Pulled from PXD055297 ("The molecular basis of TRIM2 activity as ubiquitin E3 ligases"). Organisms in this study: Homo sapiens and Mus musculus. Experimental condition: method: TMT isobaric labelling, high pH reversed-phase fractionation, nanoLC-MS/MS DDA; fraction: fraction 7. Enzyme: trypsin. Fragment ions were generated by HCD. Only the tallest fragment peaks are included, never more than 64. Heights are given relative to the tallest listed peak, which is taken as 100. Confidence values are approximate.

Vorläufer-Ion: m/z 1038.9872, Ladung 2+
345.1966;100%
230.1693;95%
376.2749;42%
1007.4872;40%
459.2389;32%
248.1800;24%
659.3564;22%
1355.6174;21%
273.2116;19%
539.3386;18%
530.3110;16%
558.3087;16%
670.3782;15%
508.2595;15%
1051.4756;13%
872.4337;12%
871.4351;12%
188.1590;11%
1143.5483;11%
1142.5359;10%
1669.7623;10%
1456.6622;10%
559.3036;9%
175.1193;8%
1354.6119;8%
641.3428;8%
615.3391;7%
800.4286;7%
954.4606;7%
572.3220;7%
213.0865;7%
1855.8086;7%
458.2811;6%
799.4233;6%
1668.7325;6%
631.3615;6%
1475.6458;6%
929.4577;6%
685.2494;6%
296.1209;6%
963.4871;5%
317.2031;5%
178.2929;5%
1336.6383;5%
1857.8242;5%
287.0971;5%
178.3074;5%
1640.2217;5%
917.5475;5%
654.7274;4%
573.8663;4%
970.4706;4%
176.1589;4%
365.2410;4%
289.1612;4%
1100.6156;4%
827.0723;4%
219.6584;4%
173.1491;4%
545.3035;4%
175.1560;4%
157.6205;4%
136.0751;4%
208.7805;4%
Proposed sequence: (tmt)-N(deam)NVTPDM(ox)MEEMYK(tmt)
Match probability: 0.50
Also possible: (tmt)-N(deam)NVTPDMM(ox)EEMYK(tmt) (0.45)
Same sequence; the site is what is uncertain.
Source protein: Large ribosomal subunit protein uL18 (Rpl5, P47962)
Position in protein: 229-241
Organism: Mus musculus
Ion assignments for the first candidate: y1 +K(tmt) at 376.2749, y2 +Y at 539.3386, y3 +M at 670.3782, y4 +E at 799.4233, b1 +(tmt)-N(deam) at 345.1966, b2 +N at 459.2389, b3 +V at 558.3087, b4 +T at 659.3564, b6 +PD at 871.4351, y7-CH4SO at 1142.5359, y9-CH4SO at 1354.6119, b4-H2O at 641.3428, a1 at 317.2031, a3 at 530.3110, a4 at 631.3615, imm Y at 136.0751, whole tag at 230.1693, b6 13C at 872.4337, y7-CH4SO 13C at 1143.5483